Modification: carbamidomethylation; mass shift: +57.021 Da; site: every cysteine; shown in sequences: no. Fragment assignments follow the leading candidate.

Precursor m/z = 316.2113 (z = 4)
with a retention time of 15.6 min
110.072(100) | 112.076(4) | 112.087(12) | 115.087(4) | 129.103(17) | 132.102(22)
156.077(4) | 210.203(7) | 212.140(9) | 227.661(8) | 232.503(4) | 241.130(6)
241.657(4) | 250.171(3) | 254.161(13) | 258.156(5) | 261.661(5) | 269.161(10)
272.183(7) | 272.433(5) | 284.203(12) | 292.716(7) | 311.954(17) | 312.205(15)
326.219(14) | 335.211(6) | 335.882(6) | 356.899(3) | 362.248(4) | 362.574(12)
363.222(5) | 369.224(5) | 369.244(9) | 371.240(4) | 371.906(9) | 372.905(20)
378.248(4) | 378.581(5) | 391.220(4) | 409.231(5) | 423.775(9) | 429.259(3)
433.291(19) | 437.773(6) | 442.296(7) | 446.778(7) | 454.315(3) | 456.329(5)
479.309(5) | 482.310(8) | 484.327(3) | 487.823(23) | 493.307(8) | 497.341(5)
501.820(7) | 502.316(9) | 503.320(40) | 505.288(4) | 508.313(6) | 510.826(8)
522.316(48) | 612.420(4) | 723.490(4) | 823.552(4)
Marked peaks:
- 132.10: y1 +L
- 269.16: y2 +H
- 522.32: y4 +PR
- 261.66: y4^2
- 503.32: y8^2
- 335.88: y8^3
- 378.58: y9^3 +K
- 129.10: b2^2 +KK
- 497.34: b8^2
- 505.29: y4-NH3
- 723.49: b6-NH3
- 362.25: b6-NH3^2
- 311.95: p-NH3^4
- 254.16: int(PR)
- 258.16: int(TR)
- 371.24: int(TRI)
- 391.22: int(PRH)
- 484.33: int(TRII)
- 110.07: immonium H
- 112.09: immonium R-NH3
- 312.21: p-NH3^4+i
Assignment: KKTRIIPRHL [0.99]
Formula: C57H104N20O12; Calculated monoisotopic mass: 1260.8143 Da; Explained intensity: 52%; Bond coverage: 5 of 9; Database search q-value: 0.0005; Neutral mass: 1260.816 Da; Cleavage: one end was not made by the enzyme; Stretches of unproven order: T3-I6, P7-R8

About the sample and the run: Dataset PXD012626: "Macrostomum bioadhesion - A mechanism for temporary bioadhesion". Sample organism: Macrostomum lignano. Conditions of this sample: strain: DV1; material: tail tissue; extract: deglycosylated. The digest was prepared with Lys-N. Setup: Q Exactive, HCD.